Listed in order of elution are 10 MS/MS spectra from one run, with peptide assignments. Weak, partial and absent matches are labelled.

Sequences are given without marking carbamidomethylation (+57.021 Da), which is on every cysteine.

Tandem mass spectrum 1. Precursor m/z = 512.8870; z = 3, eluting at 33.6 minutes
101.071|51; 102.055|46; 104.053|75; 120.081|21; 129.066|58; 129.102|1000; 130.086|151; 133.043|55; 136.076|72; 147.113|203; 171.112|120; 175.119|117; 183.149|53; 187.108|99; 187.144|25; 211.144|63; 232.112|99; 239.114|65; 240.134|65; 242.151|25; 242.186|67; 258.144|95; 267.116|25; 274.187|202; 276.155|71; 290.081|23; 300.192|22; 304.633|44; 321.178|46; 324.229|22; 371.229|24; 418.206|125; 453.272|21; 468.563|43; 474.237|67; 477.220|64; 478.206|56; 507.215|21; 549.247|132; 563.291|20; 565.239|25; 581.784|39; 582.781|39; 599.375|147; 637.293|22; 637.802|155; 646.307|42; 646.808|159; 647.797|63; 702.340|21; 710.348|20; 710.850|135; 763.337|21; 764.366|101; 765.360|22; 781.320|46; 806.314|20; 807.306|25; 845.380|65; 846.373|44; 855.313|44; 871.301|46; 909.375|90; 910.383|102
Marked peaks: 175.119 y1 +R; 418.206 y3 +QD; 549.247 y4 +M; 763.337 y6 +DV; 910.383 y7 +M[Oxidation]; 239.114 b2-H2O; 477.220 b4-H2O; 478.206 b4-NH3; 304.633 b5-H2O(2+); 871.301 b7-NH3; 101.071 a1; 104.053 immonium M
Call: QQTHMM[Oxidation]DVMQDR as its M+1 isotope, probability 0.75; alternatively none of these, probability 0.25

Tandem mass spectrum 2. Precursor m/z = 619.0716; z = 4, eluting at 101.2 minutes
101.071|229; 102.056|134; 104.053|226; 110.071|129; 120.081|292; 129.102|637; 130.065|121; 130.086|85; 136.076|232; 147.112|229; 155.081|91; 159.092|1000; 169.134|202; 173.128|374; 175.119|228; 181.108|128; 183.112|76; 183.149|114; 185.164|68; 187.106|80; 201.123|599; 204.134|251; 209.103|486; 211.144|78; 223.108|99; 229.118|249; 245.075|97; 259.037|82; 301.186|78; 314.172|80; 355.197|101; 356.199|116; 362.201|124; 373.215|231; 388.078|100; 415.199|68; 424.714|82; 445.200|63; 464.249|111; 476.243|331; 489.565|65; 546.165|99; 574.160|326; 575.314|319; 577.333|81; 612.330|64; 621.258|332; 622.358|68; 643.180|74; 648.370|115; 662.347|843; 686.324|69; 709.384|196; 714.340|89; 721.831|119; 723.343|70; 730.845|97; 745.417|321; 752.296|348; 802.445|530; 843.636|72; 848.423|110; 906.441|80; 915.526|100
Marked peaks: 147.112 y1 +K; 301.186 y3 +GP; 464.249 y4 +Y; 577.333 y5 +L; 648.370 y6 +A; 745.417 y7 +P; 373.215 y7(2+); 802.445 y8 +G; 915.526 y9 +L; 209.103 b2 +HA; 621.258 b6; 752.296 b7 +M; 730.845 b14(2+); 129.102 y1-H2O; 130.086 y1-NH3; 721.831 b14-H2O(2+); 181.108 a2; 355.197 PEK internal; 622.358 PEKPVA internal; 102.056 immonium E; 104.053 immonium M; 110.071 immonium H; 136.076 immonium Y
Call: HAPADEMPEKPVASPLGPALYGPK as its M+1 isotope, probability 0.98

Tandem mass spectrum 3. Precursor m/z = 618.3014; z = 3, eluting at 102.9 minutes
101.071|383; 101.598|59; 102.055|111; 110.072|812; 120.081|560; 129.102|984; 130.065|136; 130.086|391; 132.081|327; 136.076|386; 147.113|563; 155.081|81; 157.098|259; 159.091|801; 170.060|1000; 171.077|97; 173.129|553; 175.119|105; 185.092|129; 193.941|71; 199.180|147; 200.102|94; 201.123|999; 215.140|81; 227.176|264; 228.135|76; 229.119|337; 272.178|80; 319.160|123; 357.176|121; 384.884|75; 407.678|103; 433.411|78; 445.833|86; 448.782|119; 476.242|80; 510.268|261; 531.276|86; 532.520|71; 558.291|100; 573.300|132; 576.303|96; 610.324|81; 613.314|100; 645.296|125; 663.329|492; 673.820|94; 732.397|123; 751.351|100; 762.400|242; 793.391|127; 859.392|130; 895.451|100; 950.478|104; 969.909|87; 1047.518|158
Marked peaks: 147.113 y1 +K; 319.160 y3 +GD; 576.303 y6 +ASV; 663.329 y7 +S; 950.478 y10 +SSL; 229.119 b2 +DI; 357.176 b3 +Q; 129.102 y1-H2O; 130.086 y1-NH3; 558.291 y6-H2O; 673.820 y14-NH3(2+); 201.123 a2; 101.071 immonium Q
Call: DIQMTQSPSSLSASVGDK as its M+2 isotope, probability 0.90

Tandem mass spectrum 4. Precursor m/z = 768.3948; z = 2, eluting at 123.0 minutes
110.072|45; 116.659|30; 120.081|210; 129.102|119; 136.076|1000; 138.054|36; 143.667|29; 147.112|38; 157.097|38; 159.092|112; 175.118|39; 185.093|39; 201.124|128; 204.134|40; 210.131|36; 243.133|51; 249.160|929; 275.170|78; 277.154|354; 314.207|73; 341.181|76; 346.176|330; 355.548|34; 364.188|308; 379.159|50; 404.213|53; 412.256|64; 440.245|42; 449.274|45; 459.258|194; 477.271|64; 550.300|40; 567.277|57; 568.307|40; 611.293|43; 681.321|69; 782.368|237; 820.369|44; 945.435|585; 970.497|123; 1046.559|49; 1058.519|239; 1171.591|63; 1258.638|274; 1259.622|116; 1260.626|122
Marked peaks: 147.112 y1 +K; 204.134 y2 +G; 275.170 y3 +A; 404.213 y4 +E; 567.277 y5 +Y; 681.321 y6 +N; 782.368 y7 +T; 945.435 y8 +Y; 1058.519 y9 +I; 1171.591 y10 +L; 1258.638 y11 +S; 277.154 b2 +YL; 364.188 b3 +S; 477.271 b4 +L; 1260.626 b10; 129.102 y1-H2O; 346.176 b3-H2O; 459.258 b4-H2O; 249.160 a2; 449.274 a4; 201.124 LS internal; 314.207 LSL internal; 379.159 YTN internal; 136.076 immonium Y
Call: YLSLIYTNYEAGK as its M+1 isotope, probability 0.99

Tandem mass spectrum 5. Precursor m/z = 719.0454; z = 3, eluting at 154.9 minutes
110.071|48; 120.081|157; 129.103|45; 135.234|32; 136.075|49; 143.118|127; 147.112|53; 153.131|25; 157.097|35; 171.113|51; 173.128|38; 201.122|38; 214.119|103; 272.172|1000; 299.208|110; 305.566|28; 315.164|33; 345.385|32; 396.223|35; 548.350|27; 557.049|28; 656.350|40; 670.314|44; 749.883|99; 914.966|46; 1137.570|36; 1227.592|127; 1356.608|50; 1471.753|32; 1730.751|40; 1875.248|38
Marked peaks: 272.172 y2 +PR; 670.314 y6; 749.883 y13(2+); 157.097 b2 +VG; 214.119 b3 +G; 656.350 b7; 396.223 b5-H2O; 129.103 a2; 143.118 GL-CO internal; 171.113 GL internal; 173.128 LS-CO internal; 201.122 LS internal; 315.164 GGLS internal; 120.081 immonium F
Call: VGGLSLEPFLTRVDPDADPR as its M+1 isotope, probability 0.90

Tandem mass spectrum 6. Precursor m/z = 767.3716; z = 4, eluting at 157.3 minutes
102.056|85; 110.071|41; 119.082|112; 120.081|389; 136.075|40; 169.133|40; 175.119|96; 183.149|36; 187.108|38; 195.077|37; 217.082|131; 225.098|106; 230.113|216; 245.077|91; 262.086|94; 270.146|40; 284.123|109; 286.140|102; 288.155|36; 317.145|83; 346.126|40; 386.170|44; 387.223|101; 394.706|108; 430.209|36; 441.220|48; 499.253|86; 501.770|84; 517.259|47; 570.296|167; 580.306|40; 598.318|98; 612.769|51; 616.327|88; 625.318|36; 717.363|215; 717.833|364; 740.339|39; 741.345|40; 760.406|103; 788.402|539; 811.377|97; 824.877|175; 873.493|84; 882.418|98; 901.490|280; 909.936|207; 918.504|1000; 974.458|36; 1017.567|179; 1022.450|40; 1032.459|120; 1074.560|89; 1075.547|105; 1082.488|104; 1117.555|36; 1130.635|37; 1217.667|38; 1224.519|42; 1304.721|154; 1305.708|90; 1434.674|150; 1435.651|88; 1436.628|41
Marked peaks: 175.119 y1 +R; 441.220 y3 +HE; 1022.450 y7; 1224.519 y9 +AM; 612.769 y9(2+); 1434.674 y11 +PL; 717.833 y11(2+); 824.877 y13(2+) +DV; 909.936 y15(2+) +GL; 974.458 y16(2+) +E; 1082.488 y18(2+) +TD; 570.296 b5; 717.363 b6 +F; 788.402 b7 +A; 394.706 b7(2+); 901.490 b8 +I; 501.770 b9(2+) +T; 1117.555 b10 +D; 760.406 a7; 873.493 a8; 217.082 TD internal; 245.077 DE internal; 286.140 GLD internal; 346.126 TDE internal; 102.056 immonium E; 110.071 immonium H; 120.081 immonium F
Call: RGENLFAITDEGLDVPLAMEEWHHER as its M+2 isotope, probability 0.99

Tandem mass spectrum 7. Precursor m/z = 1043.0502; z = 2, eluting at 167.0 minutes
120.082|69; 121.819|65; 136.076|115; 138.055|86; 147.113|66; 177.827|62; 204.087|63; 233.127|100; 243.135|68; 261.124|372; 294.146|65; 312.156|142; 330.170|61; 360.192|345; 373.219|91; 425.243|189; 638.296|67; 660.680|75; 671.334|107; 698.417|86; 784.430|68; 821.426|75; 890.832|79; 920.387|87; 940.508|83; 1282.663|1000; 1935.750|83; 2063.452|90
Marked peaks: 373.219 y3 +PTR; 940.508 y8; 1282.663 y12; 821.426 y15(2+) +PYV; 243.135 b2 +EL; 312.156 b3-H2O; 425.243 b4-H2O; 784.430 b7-H2O; 233.127 PY-CO internal; 261.124 PY internal; 360.192 PYV internal; 136.076 immonium Y
Call: ELSLPYVPSGTPELEVPTR as its M+1 isotope, probability 0.90

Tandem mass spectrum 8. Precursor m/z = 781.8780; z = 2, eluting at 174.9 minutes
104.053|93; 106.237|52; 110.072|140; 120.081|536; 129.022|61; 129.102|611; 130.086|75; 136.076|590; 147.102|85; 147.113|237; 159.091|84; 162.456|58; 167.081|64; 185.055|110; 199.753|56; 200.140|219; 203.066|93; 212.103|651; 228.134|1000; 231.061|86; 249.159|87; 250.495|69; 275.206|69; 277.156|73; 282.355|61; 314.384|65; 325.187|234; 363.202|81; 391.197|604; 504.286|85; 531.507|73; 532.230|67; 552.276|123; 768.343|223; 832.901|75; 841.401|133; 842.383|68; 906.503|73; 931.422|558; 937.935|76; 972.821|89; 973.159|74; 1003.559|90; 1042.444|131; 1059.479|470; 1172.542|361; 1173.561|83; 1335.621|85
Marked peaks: 552.276 y4; 768.343 y6 +TD; 931.422 y7 +Y; 1059.479 y8 +Q; 1172.542 y9 +L; 1335.621 y10 +Y; 228.134 b2 +[Carbamyl]-AL; 391.197 b3 +Y; 504.286 b4 +L; 1042.444 y8-NH3; 200.140 a2; 363.202 a3; 249.159 LY-CO internal; 277.156 LY internal; 120.081 immonium F; 136.076 immonium Y
Call: [Carbamyl]-ALYLQYTDETFR, probability 0.85; alternatively none of these, probability 0.15

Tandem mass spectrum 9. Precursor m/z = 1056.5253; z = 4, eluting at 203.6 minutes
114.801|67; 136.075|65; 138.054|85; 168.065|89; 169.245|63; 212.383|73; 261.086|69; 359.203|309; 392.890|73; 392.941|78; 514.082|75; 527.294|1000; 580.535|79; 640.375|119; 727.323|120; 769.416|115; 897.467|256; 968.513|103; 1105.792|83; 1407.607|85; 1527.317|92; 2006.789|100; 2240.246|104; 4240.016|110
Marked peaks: 359.203 y3 +PSR; 527.294 y5 +PA; 640.375 y6 +L; 769.416 y7 +E; 897.467 y8 +Q; 968.513 y9 +A; 727.323 b14(2+); 136.075 immonium Y
Call: GIFGDHPGHSYGDLPGPSPSQLFQDSGLLYLAQELPAPSR as its M+2 isotope, probability 0.60; alternatively none of these, probability 0.40

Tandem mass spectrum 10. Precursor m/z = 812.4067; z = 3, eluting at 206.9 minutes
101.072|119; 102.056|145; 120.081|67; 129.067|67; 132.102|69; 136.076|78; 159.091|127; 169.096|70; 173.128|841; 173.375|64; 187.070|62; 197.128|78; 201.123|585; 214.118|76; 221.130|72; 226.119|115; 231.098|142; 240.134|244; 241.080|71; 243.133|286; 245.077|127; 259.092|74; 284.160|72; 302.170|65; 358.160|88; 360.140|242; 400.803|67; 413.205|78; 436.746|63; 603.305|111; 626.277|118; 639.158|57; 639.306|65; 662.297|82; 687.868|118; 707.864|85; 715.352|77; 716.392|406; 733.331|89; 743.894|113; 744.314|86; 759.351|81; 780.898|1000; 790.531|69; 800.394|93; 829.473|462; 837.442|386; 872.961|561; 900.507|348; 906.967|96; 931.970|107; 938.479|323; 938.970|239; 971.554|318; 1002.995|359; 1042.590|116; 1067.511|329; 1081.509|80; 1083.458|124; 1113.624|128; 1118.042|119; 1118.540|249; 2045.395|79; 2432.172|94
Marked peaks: 132.102 y1 +I; 603.305 y5; 716.392 y6 +L; 829.473 y7 +L; 900.507 y8 +A; 971.554 y9 +A; 1042.590 y10 +A; 1113.624 y11 +A; 780.898 y16(2+); 837.442 y17(2+) +L; 872.961 y18(2+) +A; 938.479 y19(2+) +M; 1002.995 y20(2+) +E; 1067.511 y21(2+) +E; 1118.042 y22(2+) +T; 201.123 b2 +SL; 302.170 b3 +T; 1083.458 b10; 243.133 y2-H2O; 284.160 b3-H2O; 413.205 b4-H2O; 744.314 b7-H2O; 173.128 a2; 169.096 PA internal; 187.070 GE internal; 214.118 AAA internal; 231.098 TE internal; 240.134 PAA internal; 241.080 EE-H2O internal; 259.092 EE internal; 360.140 TEE internal; 102.056 immonium E; 1118.540 y22(2+) isotope
Call: SLTEEMALGEPAAAAAALLRGEEI + a sodium ion in place of a proton (+21.982 Da) (site open), probability 0.90

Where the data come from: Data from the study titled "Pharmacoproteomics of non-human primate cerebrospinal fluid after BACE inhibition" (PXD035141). Sample origin: Macaca mulatta. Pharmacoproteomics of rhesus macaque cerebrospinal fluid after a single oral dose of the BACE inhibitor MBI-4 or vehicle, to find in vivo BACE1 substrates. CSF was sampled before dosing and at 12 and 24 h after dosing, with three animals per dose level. Experimental condition: material: cerebrospinal fluid. Cleaved with trypsin. The instrument in this experiment was Q Exactive; ions were fragmented by HCD.